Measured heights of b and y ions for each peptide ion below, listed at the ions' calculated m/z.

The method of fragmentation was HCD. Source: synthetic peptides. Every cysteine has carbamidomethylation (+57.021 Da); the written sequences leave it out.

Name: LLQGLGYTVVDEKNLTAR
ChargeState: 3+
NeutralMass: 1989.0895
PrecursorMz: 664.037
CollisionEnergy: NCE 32
data:
  175.119: 63  # y1
  227.175: 53  # b2
  347.204: 21  # y3
  351.716: 5  # y6^2+
  412.255: 16  # b4
  416.238: 11  # y7^2+
  460.288: 16  # y4
  473.751: 11  # y8^2+
  523.285: 26  # y9^2+
  572.820: 32  # y10^2+
  574.331: 53  # y5
  623.344: 58  # y11^2+
  702.426: 26  # y6
  704.875: 21  # y12^2+
  733.386: 79  # y13^2+
  789.928: 21  # y14^2+
  818.439: 68  # y15^2+
  831.468: 58  # y7
  882.468: 37  # y16^2+
  946.495: 100  # y8
  1045.564: 84  # y9
  1144.632: 42  # y10
  1245.680: 42  # y11
  1408.743: 11  # y12
  1465.765: 16  # y13

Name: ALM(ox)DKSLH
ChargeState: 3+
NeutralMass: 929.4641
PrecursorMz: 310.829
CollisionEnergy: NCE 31
data:
  156.077: 100  # y1
  185.128: 3  # b2
  242.648: 2  # y4^2+
  269.161: 14  # y2
  300.161: 4  # y5^2+
  332.164: 1  # b3
  356.193: 21  # y3
  373.679: 11  # y6^2+
  430.221: 2  # y7^2+
  484.288: 13  # y4
  599.315: 17  # y5
  746.350: 4  # y6

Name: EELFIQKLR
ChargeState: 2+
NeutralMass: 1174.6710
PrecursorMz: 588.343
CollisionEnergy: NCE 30
data:
  175.119: 22  # y1
  259.092: 71  # b2
  288.203: 14  # y2
  329.224: 10  # y5^2+
  372.177: 32  # b3
  402.758: 34  # y6^2+
  416.298: 26  # y3
  459.300: 55  # y7^2+
  519.245: 11  # b4
  523.821: 15  # y8^2+
  544.357: 83  # y4
  632.329: 2  # b5
  657.441: 100  # y5
  804.509: 96  # y6
  917.593: 46  # y7
  1001.567: 2  # b8

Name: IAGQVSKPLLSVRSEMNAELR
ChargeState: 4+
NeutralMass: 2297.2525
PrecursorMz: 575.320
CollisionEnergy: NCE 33
data:
  175.119: 7  # y1
  185.128: 19  # b2
  242.150: 3  # b3
  288.203: 18  # y2
  370.208: 2  # b4
  488.283: 2  # y4
  538.959: 3  # y14^3+
  566.319: 2  # b16^3+
  581.658: 3  # y15^3+
  602.326: 3  # y5
  602.809: 3  # y10^2+
  610.668: 2  # y16^3+
  643.691: 6  # y17^3+
  646.325: 13  # y11^2+
  686.377: 3  # y18^3+
  702.867: 13  # y12^2+
  705.384: 36  # y19^3+
  729.063: 48  # y20^3+
  733.366: 3  # y6
  759.409: 8  # y13^2+
  807.935: 100  # y14^2+
  871.983: 10  # y15^2+
  915.499: 43  # y16^2+
  965.033: 16  # y17^2+

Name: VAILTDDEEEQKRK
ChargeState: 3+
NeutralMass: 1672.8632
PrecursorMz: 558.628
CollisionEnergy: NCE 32
data:
  147.113: 1  # y1
  171.113: 36  # b2
  284.197: 14  # b3
  303.214: 6  # y2
  409.230: 1  # y6^2+
  431.309: 3  # y3
  473.751: 7  # y7^2+
  531.265: 16  # y8^2+
  559.367: 5  # y4
  588.778: 18  # y9^2+
  639.302: 100  # y10^2+
  688.410: 4  # y5
  695.844: 97  # y11^2+
  752.386: 53  # y12^2+
  787.905: 28  # y13^2+
  817.453: 5  # y6
  946.495: 4  # y7
  1061.522: 4  # y8
  1176.549: 6  # y9
  1277.597: 8  # y10
  1390.681: 1  # y11

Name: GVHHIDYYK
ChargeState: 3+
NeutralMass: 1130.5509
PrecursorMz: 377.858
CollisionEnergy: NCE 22
data:
  147.113: 11  # y1
  157.097: 11  # b2
  216.111: 5  # b4^2+
  272.653: 3  # b5^2+
  294.156: 6  # b3
  310.176: 8  # y2
  330.167: 15  # b6^2+
  351.179: 6  # y5^2+
  411.698: 7  # b7^2+
  419.708: 19  # y6^2+
  431.215: 14  # b4
  473.239: 12  # y3
  488.238: 100  # y7^2+
  493.230: 2  # b8^2+
  537.772: 1  # y8^2+
  588.266: 13  # y4
  659.326: 3  # b6
  701.350: 6  # y5
  822.389: 5  # b7
  838.409: 4  # y6

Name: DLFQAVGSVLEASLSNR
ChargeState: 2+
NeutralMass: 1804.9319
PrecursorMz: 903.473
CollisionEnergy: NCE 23
data:
  175.119: 2  # y1
  229.118: 6  # b2
  289.162: 7  # y2
  376.187: 27  # b3
  489.278: 14  # y4
  504.245: 10  # b4
  575.282: 38  # b5
  576.310: 25  # y5
  647.347: 24  # y6
  674.351: 45  # b6
  715.884: 13  # y14^2+
  731.372: 13  # b7
  776.390: 27  # y7
  789.418: 14  # y15^2+
  818.404: 8  # b8
  889.474: 50  # y8
  917.473: 8  # b9
  988.542: 14  # y9
  1030.557: 10  # b10
  1075.574: 19  # y10
  1132.596: 100  # y11
  1159.599: 10  # b11
  1230.636: 10  # b12
  1231.664: 39  # y12
  1302.701: 27  # y13
  1317.668: 5  # b13
  1430.753: 8  # b14

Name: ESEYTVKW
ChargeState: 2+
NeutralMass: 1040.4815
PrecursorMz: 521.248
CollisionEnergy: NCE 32
data:
  205.097: 43  # y1
  217.082: 12  # b2
  333.192: 100  # y2
  432.261: 23  # y3
  533.308: 44  # y4
  696.372: 29  # y5
  825.414: 13  # y6
  912.446: 10  # y7

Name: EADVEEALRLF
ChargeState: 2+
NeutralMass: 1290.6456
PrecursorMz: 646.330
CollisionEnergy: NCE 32
data:
  166.086: 9  # y1
  201.087: 7  # b2
  279.170: 5  # y2
  316.114: 25  # b3
  415.182: 4  # b4
  435.271: 18  # y3
  544.225: 3  # b5
  548.355: 19  # y4
  619.393: 36  # y5
  748.435: 62  # y6
  877.478: 100  # y7
  976.546: 18  # y8
  1013.490: 5  # b9
  1091.573: 22  # y9
  1162.610: 2  # y10

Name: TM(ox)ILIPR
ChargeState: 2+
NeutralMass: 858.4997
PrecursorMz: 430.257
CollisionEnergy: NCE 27
data:
  175.119: 4  # y1
  249.090: 39  # b2
  272.172: 20  # y2
  362.174: 13  # b3
  379.733: 5  # y6^2+
  385.256: 17  # y3
  475.258: 5  # b4
  498.340: 51  # y4
  611.424: 100  # y5
  758.459: 4  # y6

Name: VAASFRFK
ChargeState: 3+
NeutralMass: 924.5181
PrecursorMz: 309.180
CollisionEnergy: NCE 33
data:
  147.113: 45  # y1
  171.113: 9  # b2
  242.150: 4  # b3
  294.181: 14  # y2
  342.695: 14  # y5^2+
  378.214: 6  # y6^2+
  450.282: 17  # y3
  597.351: 37  # y4
  684.383: 100  # y5
  755.420: 30  # y6

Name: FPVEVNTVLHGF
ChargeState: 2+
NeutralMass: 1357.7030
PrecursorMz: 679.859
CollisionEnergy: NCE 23
data:
  166.086: 33  # y1
  245.128: 17  # b2
  344.197: 11  # b3
  360.167: 30  # y3
  473.251: 24  # y4
  557.798: 8  # y10^2+
  568.809: 62  # b10^2+
  572.319: 15  # y5
  597.319: 48  # b11^2+
  606.325: 100  # y11^2+
  673.367: 8  # y6
  787.410: 22  # y7
  886.478: 26  # y8
  999.551: 23  # b9
  1015.521: 31  # y9
  1114.589: 32  # y10
  1211.642: 8  # y11